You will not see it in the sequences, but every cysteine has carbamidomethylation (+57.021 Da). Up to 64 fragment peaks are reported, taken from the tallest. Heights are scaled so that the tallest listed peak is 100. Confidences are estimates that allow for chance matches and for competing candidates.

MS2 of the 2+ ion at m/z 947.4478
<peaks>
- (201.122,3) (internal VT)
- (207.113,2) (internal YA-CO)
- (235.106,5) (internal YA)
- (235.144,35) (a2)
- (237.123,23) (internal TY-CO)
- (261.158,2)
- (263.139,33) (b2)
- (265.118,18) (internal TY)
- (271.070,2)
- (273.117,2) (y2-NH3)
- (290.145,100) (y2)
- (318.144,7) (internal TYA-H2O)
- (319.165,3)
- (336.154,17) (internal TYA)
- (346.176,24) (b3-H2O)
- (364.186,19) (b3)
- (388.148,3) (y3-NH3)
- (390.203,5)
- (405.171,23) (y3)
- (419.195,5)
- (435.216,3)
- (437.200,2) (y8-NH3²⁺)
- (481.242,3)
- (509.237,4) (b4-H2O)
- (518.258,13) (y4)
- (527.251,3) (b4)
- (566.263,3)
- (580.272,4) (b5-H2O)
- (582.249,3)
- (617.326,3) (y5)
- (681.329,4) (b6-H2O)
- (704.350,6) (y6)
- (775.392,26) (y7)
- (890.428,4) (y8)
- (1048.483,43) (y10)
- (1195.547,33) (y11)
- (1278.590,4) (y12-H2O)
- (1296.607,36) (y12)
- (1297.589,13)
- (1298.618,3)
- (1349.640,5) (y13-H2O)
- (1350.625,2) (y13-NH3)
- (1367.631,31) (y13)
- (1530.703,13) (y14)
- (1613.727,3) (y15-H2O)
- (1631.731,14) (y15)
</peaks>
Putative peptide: YVTYATFTGDASVLN[+0.9840]DR - almost certain
Modified residues: deamidation on N15; Formula: C84H124N20O30; Mass error: +1.0 ppm; Matched intensity: 93%; Cleavages seen: 13 of 16; Source protein: C-phycocyanin subunit beta (cpcB, P03944); Position in protein: 92-108

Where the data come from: Species in the dataset: Synechococcus sp. and Picosynechococcus sp. PCC 7002. Conditions of this sample: strain: PCC 7002; material: cells; medium: A+ medium, 37 °C, continuous light; treatment: biotin-phenol 2.5 mM 30 min then H2O2 10 mM 1 min (APEX2 labelling); extract: streptavidin enrichment of biotinylated proteins, on-bead trypsin digest. Peptides were produced with trypsin as the protease. Measured on Q Exactive HF-X. Processing: isotope clusters collapsed and converted to charge 1; other peaks left as measured.